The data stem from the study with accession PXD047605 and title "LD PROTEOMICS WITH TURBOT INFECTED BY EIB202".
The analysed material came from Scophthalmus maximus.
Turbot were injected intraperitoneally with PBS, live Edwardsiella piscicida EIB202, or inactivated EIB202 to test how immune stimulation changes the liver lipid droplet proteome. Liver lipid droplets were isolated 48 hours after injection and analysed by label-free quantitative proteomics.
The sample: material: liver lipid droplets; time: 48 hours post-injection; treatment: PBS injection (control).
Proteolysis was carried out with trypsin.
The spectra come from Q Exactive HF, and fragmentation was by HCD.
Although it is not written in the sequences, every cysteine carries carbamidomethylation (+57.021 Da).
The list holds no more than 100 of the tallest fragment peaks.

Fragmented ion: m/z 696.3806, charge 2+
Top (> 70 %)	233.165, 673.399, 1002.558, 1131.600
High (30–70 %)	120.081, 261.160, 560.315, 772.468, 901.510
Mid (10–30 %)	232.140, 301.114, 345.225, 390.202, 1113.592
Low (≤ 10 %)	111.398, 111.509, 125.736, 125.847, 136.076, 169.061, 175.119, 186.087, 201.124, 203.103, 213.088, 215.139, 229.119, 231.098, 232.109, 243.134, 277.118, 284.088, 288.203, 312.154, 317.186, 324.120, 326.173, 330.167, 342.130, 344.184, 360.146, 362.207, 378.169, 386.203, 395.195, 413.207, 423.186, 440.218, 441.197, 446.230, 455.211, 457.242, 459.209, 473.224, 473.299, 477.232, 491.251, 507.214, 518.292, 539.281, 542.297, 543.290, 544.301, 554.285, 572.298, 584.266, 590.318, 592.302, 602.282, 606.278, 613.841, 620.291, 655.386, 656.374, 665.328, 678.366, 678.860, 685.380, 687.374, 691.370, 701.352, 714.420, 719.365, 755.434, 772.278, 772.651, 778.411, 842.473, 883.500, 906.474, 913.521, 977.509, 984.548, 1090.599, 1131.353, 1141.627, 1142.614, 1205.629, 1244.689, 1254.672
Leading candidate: FLETEVLSQLGR (0.99)
Modified residues: none | Calculated monoisotopic mass: 1390.7456 Da | Precursor mass error: +0.7 ppm | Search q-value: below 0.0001 | Precursor neutral mass: 1390.747 Da | Stretches of unproven order: S8-Q9
What each peak is:
| m/z | ion |
|---|---|
| 233.165 | a2 |
| 1131.600 | y10 |
| 1002.558 | y9 |
| 673.399 | y6 |
| 772.468 | y7 |
| 560.315 | y5 |
| 261.160 | b2 |
| 120.081 | immonium F |
| 901.510 | y8 |
| 1113.592 | y10-H2O |
| 390.202 | b3 |
| 232.140 | y2 |
| 345.225 | y3 |
| 231.098 | int ET |
| 602.282 | b5-H2O |
| 175.119 | y1 |
| 243.134 | int LE |
| 213.088 | int ET-H2O |
| 491.251 | b4 |
| 620.291 | b5 |
| 719.365 | b6 |
| 1244.689 | y11 |
| 687.374 | precursor-H2O++ |
| 701.352 | b6-H2O |
| 330.167 | int TEV |
| 201.124 | int LS |
| 613.841 | y11-H2O++ |
| 326.173 | int LET-H2O |
| 203.103 | int ET-CO |
| 592.302 | a5 |
| 344.184 | int LET |
| 656.374 | y6-NH3 |
| 473.224 | int LETE |
| 215.139 | int LE-CO |
| 229.119 | int EV |
| 459.209 | int ETEV |
| 984.548 | y9-H2O |
| 883.500 | y8-H2O |
| 543.290 | y5-NH3 |
| 386.203 | int SQLG |
| 362.207 | a3 |
| 755.434 | y7-NH3 |
| 691.370 | a6 |
| 655.386 | y6-H2O |
| 1142.614 | b10-H2O |
| 312.154 | int TEV-H2O |